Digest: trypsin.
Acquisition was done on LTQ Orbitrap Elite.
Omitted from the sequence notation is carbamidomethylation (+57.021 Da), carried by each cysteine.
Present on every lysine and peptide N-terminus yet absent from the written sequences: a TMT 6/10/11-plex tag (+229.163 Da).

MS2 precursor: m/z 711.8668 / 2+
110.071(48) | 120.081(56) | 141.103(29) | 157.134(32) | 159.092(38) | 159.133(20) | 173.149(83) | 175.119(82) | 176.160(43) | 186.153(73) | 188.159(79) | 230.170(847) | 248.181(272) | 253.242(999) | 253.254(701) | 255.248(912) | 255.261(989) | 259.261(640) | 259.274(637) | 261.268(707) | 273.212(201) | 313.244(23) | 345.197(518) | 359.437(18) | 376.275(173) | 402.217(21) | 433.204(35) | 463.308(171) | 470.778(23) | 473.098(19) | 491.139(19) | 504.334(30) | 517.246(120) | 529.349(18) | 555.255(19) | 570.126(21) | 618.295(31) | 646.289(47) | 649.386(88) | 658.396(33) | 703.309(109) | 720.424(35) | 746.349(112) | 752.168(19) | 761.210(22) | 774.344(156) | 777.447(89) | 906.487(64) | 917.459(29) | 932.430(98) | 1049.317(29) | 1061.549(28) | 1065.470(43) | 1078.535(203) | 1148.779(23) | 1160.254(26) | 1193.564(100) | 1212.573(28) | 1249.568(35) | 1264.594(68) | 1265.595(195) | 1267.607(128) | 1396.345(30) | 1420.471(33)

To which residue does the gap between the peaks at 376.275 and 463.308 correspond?
The residue matching the gap of 87.033 is serine (S), residue mass 87.032.

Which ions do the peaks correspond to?
376.28 -> y1 +K, 463.31 -> y2 +S, 649.39 -> y3 +W, 720.42 -> y4 +A, 777.45 -> y5 +G, 906.49 -> y6 +E, 1078.54 -> y8 +GD, 345.20 -> b1 +N[+0.9840], 402.22 -> b2 +G, 517.25 -> b3 +D, 646.29 -> b4 +E, 703.31 -> b5 +G, 774.34 -> b6 +A, 618.30 -> a4, 746.35 -> a6, 159.09 -> imm W, 230.17 -> tag ion

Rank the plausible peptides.
N[+0.9840]GDEGAWSK
P(correct): 99%
Competing matches: none

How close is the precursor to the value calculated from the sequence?
Using the theoretical m/z of 711.8669, one obtains an error of -0.1 ppm.

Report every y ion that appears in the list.
y1, y2, y3, y4, y5, y6 and y8.